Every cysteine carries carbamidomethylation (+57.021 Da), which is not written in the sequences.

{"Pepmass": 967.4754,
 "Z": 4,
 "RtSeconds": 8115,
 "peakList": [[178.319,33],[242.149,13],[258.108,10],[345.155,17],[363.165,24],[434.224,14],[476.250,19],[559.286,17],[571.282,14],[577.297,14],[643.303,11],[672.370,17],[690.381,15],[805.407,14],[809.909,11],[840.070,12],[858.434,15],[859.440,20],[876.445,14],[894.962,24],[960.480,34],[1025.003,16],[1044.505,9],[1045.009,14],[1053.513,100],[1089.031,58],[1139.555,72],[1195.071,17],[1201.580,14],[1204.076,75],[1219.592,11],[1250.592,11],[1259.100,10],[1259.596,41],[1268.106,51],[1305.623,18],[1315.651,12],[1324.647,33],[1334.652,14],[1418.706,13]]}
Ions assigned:
434.224: y4
571.282: y5 +H
1334.652: y11
809.909: y13 2+ +QR
859.440: y14 2+ +V
894.962: y15 2+ +A
960.480: y16 2+ +M
1025.003: y17 2+ +E
1053.513: y18 2+ +G
1089.031: y19 2+ +A
1139.555: y20 2+ +T
1204.076: y21 2+ +E
1268.106: y22 2+ +Q
1324.647: y23 2+ +L
363.165: b3 +FSQ
476.250: b4 +L
577.297: b5 +T
690.381: b6 +L
805.407: b7 +D
876.445: b8 +A
1219.592: b12
1315.651: b25 2+
1044.505: y18-H2O 2+
1045.009: y18-NH3 2+
1195.071: y21-H2O 2+
1259.100: y22-H2O 2+
1259.596: y22-NH3 2+
345.155: b3-H2O
559.286: b5-H2O
672.370: b6-H2O
858.434: b8-H2O
1201.580: b12-H2O
242.149: internal QL
258.108: internal QE
Putative IDs:
#1 FSQLTLDAGGTQLQETAGEMAVQRPGLFYWHTEGK (confidence 99%)
PTMs: none
Calculated mass: 3865.8734 Da
Matched intensity: 90%
Cleavages seen: 21 of 34
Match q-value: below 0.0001
Residues the ladder does not order: F1-Q3, G9-Q12, Q23-R24, G26-W30, T32-K35

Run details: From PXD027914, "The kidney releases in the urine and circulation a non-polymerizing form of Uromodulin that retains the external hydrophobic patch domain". The sample: organism: Homo sapiens; method: Orbitrap Fusion Lumos, trypsin digest, EThcD. Proteins were digested with trypsin. Fragmentation: HCD.